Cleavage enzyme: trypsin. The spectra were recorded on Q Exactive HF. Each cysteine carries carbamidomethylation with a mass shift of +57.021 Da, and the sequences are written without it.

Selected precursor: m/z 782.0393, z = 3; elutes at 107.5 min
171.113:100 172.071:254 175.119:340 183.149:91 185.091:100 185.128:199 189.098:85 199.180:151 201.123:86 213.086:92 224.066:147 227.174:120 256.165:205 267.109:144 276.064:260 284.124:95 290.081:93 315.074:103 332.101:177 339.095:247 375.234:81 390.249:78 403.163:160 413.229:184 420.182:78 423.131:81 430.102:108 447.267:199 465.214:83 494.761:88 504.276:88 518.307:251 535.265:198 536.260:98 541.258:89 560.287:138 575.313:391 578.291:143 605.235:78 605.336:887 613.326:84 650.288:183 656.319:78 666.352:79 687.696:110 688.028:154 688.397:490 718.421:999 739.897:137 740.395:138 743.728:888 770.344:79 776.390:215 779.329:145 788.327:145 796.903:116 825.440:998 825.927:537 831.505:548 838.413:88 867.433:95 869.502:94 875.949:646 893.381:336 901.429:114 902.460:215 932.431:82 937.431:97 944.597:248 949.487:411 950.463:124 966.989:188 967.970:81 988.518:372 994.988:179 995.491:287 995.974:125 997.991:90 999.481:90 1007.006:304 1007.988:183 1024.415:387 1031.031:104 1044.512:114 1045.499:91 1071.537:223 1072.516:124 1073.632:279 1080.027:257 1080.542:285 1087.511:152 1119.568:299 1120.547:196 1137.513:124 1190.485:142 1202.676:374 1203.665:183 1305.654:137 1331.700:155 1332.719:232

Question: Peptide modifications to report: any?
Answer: No reportable modification.

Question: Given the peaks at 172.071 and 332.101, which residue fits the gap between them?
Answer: Gap: 160.030 | Match: cysteine (C) with carbamidomethylation | Residue mass: 160.031

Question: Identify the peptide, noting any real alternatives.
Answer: GNCDFTGNFEEELILSAGSKR
P(correct): 0.90

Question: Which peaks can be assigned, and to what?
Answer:
172.071 → b2
175.119 → y1
315.074 → b3-NH3
332.101 → b3
390.249 → y3
423.131 → int CDF
430.102 → b4-NH3
447.267 → y4
518.307 → y5
605.336 → y6
666.352 → y12++
718.421 → y7
739.897 → y13++
740.395 → y13++ isotope
796.903 → y14++
825.440 → y15++
831.505 → y8
867.433 → y16-NH3++
875.949 → y16++
944.597 → y9
949.487 → y17++
997.991 → y18-H2O++
1007.006 → y18++
1073.632 → y10
1202.676 → y11
1331.700 → y12
Likely interfering peptide: DPAKEKELQSVMYHLAESLR/3 at m/z 782.07, with b2 213.086, b3 284.124, y3 375.234, y4 504.276, b5 541.258, y5 575.313, y6 688.397, y8 988.518, y9 1119.568, y11 1305.654